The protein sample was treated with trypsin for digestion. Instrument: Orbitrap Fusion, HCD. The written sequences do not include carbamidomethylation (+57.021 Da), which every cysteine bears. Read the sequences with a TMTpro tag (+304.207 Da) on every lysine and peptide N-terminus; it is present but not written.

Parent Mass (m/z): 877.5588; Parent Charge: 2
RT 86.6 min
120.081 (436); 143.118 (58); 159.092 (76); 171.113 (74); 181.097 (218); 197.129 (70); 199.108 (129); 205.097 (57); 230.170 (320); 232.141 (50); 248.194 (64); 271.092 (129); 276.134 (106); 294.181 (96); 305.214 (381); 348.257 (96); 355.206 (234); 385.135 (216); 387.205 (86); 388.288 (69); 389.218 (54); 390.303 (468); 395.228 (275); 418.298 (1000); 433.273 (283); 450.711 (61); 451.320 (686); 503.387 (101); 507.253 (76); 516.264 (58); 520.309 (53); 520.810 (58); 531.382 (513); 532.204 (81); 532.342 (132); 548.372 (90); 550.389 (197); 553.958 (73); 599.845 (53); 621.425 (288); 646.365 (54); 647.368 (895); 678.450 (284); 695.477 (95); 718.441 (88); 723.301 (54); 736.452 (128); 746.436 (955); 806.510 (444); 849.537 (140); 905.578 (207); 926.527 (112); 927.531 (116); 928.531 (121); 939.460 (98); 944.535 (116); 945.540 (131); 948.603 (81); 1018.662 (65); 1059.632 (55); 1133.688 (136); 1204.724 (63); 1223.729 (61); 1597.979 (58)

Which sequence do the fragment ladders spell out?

For the precursor at m/z 877.5588 in charge state 2+, the neutral mass is 1753.103 Da.

Series: y; read from: C-terminus; start: water plus a proton (19.018):
y1 451.320: +432.302 = K(+304.21)
y2 550.389: +99.069 = V
y3 621.425: +71.036 = A
y4 736.452: +115.027 = D
y5 849.537: +113.085 = L/I
y6 948.603: +99.066 = V
y8 1223.729: +275.126 = a gap that may be F + Q (this step gives no order)
From the last y ion up to MH+: 530.38 = a mass that would fit L/I + L/I, after taking off the terminal +304.21

b ions in order from the N-terminus, measured from a proton (1.007):
b1 418.298: +417.291 = L/I with the terminal +304.21
b2 531.382: +113.084 = L/I
b3 678.450: +147.068 = F
b4 806.510: +128.060 = Q
b5 905.578: +99.068 = V
b6 1018.662: +113.084 = L/I
b7 1133.688: +115.026 = D
b8 1204.724: +71.036 = A
What remains between the final b ion and the whole peptide (MH+, less water)? 531.38 = a gap that may be K(+304.21) + V (this step gives no order)

The peptide assignment is LIFQVLDAVK, for which the calculated mass is 1753.100 Da. The ladders do not distinguish L from I.

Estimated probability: 99%
Peak assignments: {"imm(F)": 120.081, "internal AV-CO": 143.118, "internal AV": 171.113, "internal FQ": 276.134, "intact tag": 305.214, "internal IFQ": 389.218, "a1": 390.303, "b1": 418.298, "y1": 451.320, "a2": 503.387, "b2": 531.382, "y2": 550.389, "y3": 621.425, "b3": 678.450, "y4-H2O": 718.441, "y4": 736.452, "b4": 806.510, "y5": 849.537, "b5": 905.578, "y6": 948.603, "b6": 1018.662, "y7-NH3": 1059.632, "b7": 1133.688, "b8": 1204.724, "y8": 1223.729}